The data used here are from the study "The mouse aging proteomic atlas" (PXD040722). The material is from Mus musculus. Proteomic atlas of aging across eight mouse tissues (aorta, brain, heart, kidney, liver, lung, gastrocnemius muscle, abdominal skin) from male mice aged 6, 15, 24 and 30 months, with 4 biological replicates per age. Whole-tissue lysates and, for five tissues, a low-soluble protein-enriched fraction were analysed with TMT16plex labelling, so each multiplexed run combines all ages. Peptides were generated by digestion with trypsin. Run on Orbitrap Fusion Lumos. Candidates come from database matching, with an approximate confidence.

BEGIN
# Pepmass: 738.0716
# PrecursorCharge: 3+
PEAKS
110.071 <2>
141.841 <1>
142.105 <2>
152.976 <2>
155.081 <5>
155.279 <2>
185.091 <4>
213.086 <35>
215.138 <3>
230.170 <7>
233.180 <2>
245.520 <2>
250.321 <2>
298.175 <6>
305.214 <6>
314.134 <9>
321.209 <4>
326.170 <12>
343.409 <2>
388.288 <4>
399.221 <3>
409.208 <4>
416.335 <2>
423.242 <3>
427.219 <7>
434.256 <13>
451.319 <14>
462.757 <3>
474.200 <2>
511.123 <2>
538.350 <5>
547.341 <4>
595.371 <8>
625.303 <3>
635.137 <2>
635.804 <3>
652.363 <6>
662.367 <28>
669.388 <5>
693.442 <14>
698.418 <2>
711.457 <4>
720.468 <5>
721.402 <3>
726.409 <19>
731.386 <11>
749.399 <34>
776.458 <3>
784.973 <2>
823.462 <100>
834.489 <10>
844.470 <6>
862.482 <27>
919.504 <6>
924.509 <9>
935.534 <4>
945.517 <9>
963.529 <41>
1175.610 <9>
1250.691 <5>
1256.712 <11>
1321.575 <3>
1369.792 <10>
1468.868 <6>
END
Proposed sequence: (+304.21)-ELDSITPDITPGW(+31.99)K(+304.21)
Probability: 90%
Elemental formula: C87[13C]14H160N18[15N]4O32
Calculated monoisotopic mass: 2211.1920 Da
Precursor error: +0.4 ppm
Share of listed intensity explained: 76%
Cleavages seen: 12 of 13
Organism: Mus musculus
Precursor neutral mass: 2211.193 Da
Order taken from the database: P7-D8
Matched peaks:
451.32	y(1)
669.39	y(2)
726.41	y(3)
823.46	y(4)
924.51	y(5)
462.76	y(5) 2+
434.26	b(1)
547.34	b(2)
662.37	b(3)
749.40	b(4)
862.48	b(5)
963.53	b(6)
1175.61	b(8)
652.36	y(2)-NH3
731.39	b(4)-H2O
844.47	b(5)-H2O
945.52	b(6)-H2O
721.40	a(4)
834.49	a(5)
935.53	a(6)
155.08	int(PG)
185.09	int(PD-CO)
213.09	int(PD)
215.14	int(IT)
314.13	int(TPD)
326.17	int(PDI)
399.22	int(SITP)
427.22	int(ITPD)
474.20	int(TPGW(+31.99))
305.21	tag ion